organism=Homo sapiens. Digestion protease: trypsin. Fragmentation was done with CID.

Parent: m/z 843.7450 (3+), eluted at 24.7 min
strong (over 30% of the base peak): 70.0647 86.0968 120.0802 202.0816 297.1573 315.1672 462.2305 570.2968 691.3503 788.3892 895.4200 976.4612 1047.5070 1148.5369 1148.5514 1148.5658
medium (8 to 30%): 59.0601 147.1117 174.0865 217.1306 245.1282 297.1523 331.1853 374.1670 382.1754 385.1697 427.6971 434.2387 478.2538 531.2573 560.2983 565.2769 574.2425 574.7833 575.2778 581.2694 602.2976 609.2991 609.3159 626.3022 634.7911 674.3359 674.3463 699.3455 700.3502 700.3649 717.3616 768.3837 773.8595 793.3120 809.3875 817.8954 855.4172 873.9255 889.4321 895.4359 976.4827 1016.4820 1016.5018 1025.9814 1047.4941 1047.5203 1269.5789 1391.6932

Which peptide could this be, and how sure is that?
NSLFFSAQPFEITASTNNEGNLK, 0.99

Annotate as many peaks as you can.
m/z 70.0647: imm(P)
m/z 86.0968: imm(L/I)
m/z 120.0802: imm(F)
m/z 147.1117: y1
m/z 174.0865: a2
m/z 202.0816: b2
m/z 245.1282: internal PF
m/z 297.1573: b3-H2O
m/z 315.1672: b3
m/z 374.1670: internal PFE
m/z 382.1754: internal FFS
m/z 434.2387: a4
m/z 462.2305: b4
m/z 560.2983: y5
m/z 574.7833: y11^2+
m/z 609.2991: b5
m/z 674.3463: y6
m/z 788.3892: y7
m/z 809.3875: y15-NH3^2+
m/z 817.8954: y15^2+
m/z 889.4321: y8
m/z 895.4359: b8
m/z 976.4612: y9
m/z 1025.9814: y19-NH3^2+
m/z 1047.5070: y10
m/z 1148.5514: y11

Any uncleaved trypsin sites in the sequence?
There are none.

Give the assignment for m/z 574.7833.
m/z 574.7833 is assigned as y11^2+, that is, the last 11 residues (TASTNNEGNLK), charge 2+.

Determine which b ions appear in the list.
b2, b3, b4, b5 and b8.

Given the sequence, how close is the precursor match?
Since the calculated m/z is 843.7467, the error works out to -2.0 ppm.